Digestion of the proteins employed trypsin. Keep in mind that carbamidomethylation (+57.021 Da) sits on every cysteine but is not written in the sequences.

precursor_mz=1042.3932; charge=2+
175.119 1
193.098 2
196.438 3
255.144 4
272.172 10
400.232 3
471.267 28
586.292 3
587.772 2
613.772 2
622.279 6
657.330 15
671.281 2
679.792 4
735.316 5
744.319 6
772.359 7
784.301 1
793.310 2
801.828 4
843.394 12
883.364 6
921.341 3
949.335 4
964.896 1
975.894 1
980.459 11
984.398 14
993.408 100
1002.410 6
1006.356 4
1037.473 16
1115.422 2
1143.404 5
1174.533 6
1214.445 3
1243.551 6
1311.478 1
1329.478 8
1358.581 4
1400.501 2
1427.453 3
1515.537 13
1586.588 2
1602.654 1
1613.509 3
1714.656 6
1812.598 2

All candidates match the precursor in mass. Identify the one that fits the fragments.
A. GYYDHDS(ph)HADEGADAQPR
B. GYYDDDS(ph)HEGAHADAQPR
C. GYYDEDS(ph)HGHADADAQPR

Select C (GYYDEDS(ph)HGHADADAQPR). How many b and y ions does each candidate match? 11 for A, 10 for B and 17 for C.

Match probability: 99%
Marked peaks: 175.119 = y1 | 272.172 = y2 | 400.232 = y3 | 471.267 = y4 | 586.292 = y5 | 657.330 = y6 | 772.359 = y7 | 843.394 = y8 | 980.459 = y9 | 1037.473 = y10 | 1174.533 = y11 | 587.772 = y11^2 | 671.281 = y12^2 | 793.310 = y14^2 | 1427.453 = b12 | 1613.509 = b14 | 1812.598 = b16 | 255.144 = y2-NH3 | 1243.551 = y12-H3PO4 | 622.279 = y12-H3PO4^2 | 1358.581 = y13-H3PO4 | 679.792 = y13-H3PO4^2 | 744.319 = y14-H3PO4^2 | 784.301 = y14-H2O^2 | 1602.654 = y15-H3PO4 | 801.828 = y15-H3PO4^2 | 883.364 = y16-H3PO4^2 | 964.896 = y17-H3PO4^2 | 949.335 = b8-H3PO4 | 1006.356 = b9-H3PO4 | 1143.404 = b10-H3PO4 | 1214.445 = b11-H3PO4 | 1329.478 = b12-H3PO4 | 1400.501 = b13-H3PO4 | 1515.537 = b14-H3PO4 | 1586.588 = b15-H3PO4 | 1714.656 = b16-H3PO4 | 193.098 = a2 | 993.408 = prec-H3PO4^2